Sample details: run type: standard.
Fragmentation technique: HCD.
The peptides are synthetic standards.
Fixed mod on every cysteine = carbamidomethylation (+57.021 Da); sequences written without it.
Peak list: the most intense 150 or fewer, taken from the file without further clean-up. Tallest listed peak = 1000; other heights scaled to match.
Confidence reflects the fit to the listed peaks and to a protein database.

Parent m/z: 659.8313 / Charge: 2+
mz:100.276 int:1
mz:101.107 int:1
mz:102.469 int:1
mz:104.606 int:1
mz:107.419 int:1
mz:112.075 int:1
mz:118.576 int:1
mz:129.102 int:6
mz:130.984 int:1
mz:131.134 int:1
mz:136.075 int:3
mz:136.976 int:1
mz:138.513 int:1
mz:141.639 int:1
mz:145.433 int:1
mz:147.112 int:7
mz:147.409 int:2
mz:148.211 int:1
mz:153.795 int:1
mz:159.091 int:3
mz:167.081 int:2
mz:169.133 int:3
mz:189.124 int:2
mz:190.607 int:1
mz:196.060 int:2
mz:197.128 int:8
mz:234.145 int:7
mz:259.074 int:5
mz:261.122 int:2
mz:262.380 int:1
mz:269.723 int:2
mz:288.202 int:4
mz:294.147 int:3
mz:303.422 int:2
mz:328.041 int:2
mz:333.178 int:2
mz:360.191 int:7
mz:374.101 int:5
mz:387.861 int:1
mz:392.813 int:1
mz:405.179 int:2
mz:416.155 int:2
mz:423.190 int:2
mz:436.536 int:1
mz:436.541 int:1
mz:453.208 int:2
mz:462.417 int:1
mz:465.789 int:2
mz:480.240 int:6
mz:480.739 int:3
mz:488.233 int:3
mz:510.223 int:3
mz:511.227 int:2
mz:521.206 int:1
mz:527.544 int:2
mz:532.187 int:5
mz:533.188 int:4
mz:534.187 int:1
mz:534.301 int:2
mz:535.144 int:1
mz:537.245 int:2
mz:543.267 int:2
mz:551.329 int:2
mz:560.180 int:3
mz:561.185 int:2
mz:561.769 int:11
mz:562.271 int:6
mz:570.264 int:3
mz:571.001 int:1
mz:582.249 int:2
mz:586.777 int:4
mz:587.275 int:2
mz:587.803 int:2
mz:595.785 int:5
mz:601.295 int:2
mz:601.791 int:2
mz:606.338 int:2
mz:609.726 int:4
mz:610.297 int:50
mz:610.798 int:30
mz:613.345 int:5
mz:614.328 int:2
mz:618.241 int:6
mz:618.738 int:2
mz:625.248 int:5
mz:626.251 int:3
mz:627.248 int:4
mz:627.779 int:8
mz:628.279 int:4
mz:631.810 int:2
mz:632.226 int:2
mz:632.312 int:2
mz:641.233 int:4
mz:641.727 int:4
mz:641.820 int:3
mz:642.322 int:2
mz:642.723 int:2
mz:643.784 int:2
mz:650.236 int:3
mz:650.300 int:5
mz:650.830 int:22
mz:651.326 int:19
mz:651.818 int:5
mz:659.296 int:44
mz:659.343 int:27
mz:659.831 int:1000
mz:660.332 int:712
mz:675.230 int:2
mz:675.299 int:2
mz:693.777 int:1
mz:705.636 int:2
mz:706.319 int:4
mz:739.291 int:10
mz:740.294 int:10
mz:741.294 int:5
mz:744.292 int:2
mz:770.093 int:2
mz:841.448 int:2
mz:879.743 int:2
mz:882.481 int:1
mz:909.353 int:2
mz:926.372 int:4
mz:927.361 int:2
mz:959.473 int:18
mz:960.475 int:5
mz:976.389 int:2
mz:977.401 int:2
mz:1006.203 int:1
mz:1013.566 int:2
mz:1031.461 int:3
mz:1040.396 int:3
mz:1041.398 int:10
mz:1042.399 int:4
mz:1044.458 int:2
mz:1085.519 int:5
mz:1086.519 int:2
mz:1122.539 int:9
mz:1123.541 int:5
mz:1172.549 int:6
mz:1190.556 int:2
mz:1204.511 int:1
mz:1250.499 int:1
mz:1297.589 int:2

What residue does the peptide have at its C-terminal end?
That is lysine (K).

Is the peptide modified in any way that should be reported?
None.

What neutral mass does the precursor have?
1317.648 Da, calculated as (m/z − 1.00728) × 2.

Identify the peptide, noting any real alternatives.
VPYPRPGSCASK 99%

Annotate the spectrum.
101.107 → Imm-K
129.102 → y1-H2O
136.075 → Imm-Y
147.112 → y1
169.133 → a2
197.128 → b2
234.145 → y2
261.122 → internal-PY
360.191 → b3
480.240 → y9(2+)
480.739 → y9(2+)+i
543.267 → b10(2+)
561.769 → y10(2+)
562.271 → y10(2+)+i
586.777 → b11(2+)
587.275 → b11(2+)+i
601.295 → y11-H2O(2+)
601.791 → y11-H2O(2+)+i
610.297 → y11(2+)
610.798 → y11(2+)+i
613.345 → b5
650.830 → prec-H2O(2+)
651.326 → prec-H2O(2+)+i
659.831 → prec(2+)
660.332 → prec(2+)+i
706.319 → y7
959.473 → y9
960.475 → y9+i
1085.519 → b10
1086.519 → b10+i
1122.539 → y10
1123.541 → y10+i
1172.549 → b11

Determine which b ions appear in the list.
b2, b3, b5, b10 and b11.

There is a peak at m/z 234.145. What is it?
The ion at m/z 234.145 is y2, corresponding to the last 2 residues (SK), charge 1+.